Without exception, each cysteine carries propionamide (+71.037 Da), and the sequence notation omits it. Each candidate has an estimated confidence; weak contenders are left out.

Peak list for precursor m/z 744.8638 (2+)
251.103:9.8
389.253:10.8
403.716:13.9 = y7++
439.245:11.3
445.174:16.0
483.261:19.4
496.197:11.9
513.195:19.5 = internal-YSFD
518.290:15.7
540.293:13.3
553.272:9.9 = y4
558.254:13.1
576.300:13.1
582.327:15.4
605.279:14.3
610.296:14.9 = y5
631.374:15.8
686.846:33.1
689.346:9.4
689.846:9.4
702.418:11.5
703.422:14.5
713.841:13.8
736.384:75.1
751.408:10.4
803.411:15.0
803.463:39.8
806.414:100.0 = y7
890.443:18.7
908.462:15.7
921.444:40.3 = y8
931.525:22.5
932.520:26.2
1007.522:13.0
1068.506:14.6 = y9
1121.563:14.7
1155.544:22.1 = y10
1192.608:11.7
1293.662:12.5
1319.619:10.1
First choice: AVYSFDPVGSYQR [0.99]
Monoisotopic mass: 1487.7045 Da
Error: +5.7 ppm
Bonds covered: 6 of 12
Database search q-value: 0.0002
Protein match: Proteasome subunit beta type-1 (PSMB1, P20618)
Residues: 148-160
Protein's organism: Homo sapiens
Observed mass: 1487.713 Da
Termini: one end was not made by the enzyme

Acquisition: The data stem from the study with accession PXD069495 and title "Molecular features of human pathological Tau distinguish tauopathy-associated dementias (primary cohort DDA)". The sample under study is from Homo sapiens. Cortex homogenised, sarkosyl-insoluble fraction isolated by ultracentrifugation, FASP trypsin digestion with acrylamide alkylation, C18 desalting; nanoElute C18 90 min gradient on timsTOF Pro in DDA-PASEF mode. Conditions of this sample: material: cerebral cortex; clinical group: Alzheimer disease; extract: sarkosyl-insoluble fraction. The peptides result from digestion with trypsin. The instrument in this experiment was timsTOF Pro.